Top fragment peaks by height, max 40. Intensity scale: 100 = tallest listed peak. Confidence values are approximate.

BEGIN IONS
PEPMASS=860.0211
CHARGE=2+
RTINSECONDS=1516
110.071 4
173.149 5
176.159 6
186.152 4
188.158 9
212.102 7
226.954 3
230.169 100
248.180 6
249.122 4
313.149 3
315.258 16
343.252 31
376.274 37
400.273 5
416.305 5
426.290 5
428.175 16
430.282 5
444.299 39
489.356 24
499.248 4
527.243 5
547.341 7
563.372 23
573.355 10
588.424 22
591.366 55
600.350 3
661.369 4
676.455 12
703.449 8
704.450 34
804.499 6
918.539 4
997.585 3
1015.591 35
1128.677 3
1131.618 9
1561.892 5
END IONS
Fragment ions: int(PN) at 212.102 | tag ion at 230.169 | int(TF) at 249.122 | int(PNT) at 313.149 | a1 at 315.258 | b1 at 343.252 | y1 at 376.274 | a2 at 416.305 | b2-H2O at 426.290 | int(PNTD) at 428.175 | b2 at 444.299 | y2 at 489.356 | int(PNTDV) at 527.243 | a3 at 563.372 | b3-H2O at 573.355 | y3 at 588.424 | b3 at 591.366 | a4 at 676.455 | y4 at 703.449 | b4 at 704.450 | y5 at 804.499 | y6 at 918.539 | y7-H2O at 997.585 | y7 at 1015.591 | y8 at 1128.677 | b8 at 1131.618
Putative peptide: [+229.1629]-LTFLPNTDVLK[+229.1629]
How sure: confident
PTMs: a TMT 6/10/11-plex tag on the N-terminus and a TMT 6/10/11-plex tag on K11
Chemical formula: C75[13C]8H137N15[15N]2O21
Calculated mass: 1718.0384 Da
Mass error: -6.3 ppm
Bond coverage: 10 of 10
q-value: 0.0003

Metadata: The proteins were cleaved with trypsin. Fragmentation technique: HCD.